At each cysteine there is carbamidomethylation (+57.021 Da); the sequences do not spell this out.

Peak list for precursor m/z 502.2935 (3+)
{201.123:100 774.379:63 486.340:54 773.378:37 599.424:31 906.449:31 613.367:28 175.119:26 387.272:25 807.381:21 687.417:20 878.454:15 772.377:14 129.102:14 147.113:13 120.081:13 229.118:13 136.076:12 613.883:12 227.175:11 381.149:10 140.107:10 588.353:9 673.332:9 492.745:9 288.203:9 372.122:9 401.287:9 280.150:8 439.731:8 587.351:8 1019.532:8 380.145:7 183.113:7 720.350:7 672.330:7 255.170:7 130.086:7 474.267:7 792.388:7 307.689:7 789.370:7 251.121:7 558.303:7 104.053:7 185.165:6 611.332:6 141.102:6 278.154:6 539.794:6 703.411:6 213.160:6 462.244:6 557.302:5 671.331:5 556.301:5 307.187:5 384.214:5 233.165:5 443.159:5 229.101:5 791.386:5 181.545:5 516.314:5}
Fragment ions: 486.340 y4, 599.424 y5, 906.449 b8, 175.119 y1, 387.272 y3, 807.381 b7, 687.417 y12^2, 878.454 a8, 120.081 imm. F, 613.883 y11^2, 288.203 y2, 1019.532 b9, 720.350 b6, 789.370 b7-H2O, 251.121 a2, 104.053 imm. M
Candidate: MFLRGDSVIVVLR
Chance of being right: 99%
Could also be: none
Elemental formula: C68H117N19O17S | Monoisotopic mass: 1503.8596 Da | Error: -0.6 ppm | Share of listed intensity explained: 34% | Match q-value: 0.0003 | Source protein: Small nuclear ribonucleoprotein Sm D2 (SNRPD2, P62316) | Residues: 99-111 | Protein's organism: Homo sapiens | Observed mass: 1503.859 Da

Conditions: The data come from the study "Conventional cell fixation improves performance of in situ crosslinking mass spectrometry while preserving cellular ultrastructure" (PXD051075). Species listed for the study: Escherichia coli and Homo sapiens. Sample details: strain: A549; material: cells; treatment: 4% formaldehyde fixation; dose: 1 mM labeling reagent; time: 30 min labeling; medium: Ham's F-12K with 10% FBS. Enzyme: trypsin. The fragmentation method was HCD, and the measurements were made on Orbitrap Eclipse.